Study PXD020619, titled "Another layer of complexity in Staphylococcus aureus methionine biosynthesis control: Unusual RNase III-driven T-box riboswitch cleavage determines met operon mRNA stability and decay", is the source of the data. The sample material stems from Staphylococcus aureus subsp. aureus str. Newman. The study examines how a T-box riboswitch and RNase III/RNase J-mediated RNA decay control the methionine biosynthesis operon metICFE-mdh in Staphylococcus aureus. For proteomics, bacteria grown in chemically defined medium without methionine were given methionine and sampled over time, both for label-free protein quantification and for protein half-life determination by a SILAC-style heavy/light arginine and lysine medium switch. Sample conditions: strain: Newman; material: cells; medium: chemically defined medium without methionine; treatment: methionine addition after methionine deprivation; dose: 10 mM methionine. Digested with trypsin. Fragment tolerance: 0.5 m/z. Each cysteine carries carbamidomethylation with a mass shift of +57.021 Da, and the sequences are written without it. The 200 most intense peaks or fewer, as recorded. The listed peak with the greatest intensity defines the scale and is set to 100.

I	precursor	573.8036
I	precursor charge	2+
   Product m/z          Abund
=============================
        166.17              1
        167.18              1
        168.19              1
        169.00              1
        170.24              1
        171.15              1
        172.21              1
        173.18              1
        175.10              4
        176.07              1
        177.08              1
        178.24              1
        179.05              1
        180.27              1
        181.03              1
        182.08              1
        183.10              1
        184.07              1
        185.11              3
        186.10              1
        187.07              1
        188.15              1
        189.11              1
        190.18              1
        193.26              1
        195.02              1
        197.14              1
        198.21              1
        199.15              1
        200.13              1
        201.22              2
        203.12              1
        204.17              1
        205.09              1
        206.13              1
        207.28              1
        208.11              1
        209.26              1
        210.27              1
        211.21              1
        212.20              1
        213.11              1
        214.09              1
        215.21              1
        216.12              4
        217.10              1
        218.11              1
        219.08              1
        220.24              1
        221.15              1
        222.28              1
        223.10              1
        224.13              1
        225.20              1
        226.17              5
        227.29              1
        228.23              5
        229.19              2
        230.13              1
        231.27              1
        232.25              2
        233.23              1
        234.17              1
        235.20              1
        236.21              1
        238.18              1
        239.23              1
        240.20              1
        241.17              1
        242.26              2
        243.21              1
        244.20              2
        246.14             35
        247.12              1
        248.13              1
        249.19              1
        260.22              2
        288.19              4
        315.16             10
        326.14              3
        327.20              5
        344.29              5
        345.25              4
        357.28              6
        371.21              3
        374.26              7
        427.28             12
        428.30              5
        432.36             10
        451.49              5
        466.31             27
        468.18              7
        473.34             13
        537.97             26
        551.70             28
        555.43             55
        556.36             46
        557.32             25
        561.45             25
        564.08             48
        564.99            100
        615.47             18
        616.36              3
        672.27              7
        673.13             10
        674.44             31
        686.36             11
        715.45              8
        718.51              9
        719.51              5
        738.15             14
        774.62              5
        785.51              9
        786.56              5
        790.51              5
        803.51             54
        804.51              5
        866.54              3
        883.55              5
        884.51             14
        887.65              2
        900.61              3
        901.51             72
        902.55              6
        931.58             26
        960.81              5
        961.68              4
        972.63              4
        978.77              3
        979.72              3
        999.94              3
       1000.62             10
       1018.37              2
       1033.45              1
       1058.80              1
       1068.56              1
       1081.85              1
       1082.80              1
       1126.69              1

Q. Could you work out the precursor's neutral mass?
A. Evaluating 2 × (m/z − 1.00728) gives 1145.593 Da.

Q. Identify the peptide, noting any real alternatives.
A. TNKEIEADVK, 99%

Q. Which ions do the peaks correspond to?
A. b2 = 216.12 | y2-H2O = 228.23 | y2 = 246.14 | b3-NH3 = 327.20 | y4 = 432.36 | y8++ = 466.31 | b4 = 473.34 | y5 = 561.45 | precursor-H2O++ = 564.99 | y6 = 674.44 | b6 = 715.45 | y7-H2O = 785.51 | y7 = 803.51 | y7 isotope = 804.51 | b8-H2O = 883.55 | b8-NH3 = 884.51 | b8 = 901.51 | b8 isotope = 902.55 | y8 = 931.58 | a9 = 972.63 | b9 = 1000.62

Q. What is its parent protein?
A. Activator of Hsp90 ATPase homologue 1/2-like C-terminal domain-containing protein (NWMN_2226, A0A0H3KIF7), residues 46 to 55.

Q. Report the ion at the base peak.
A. The ion precursor-H2O++ accounts for m/z 564.99: the whole peptide after loss of water.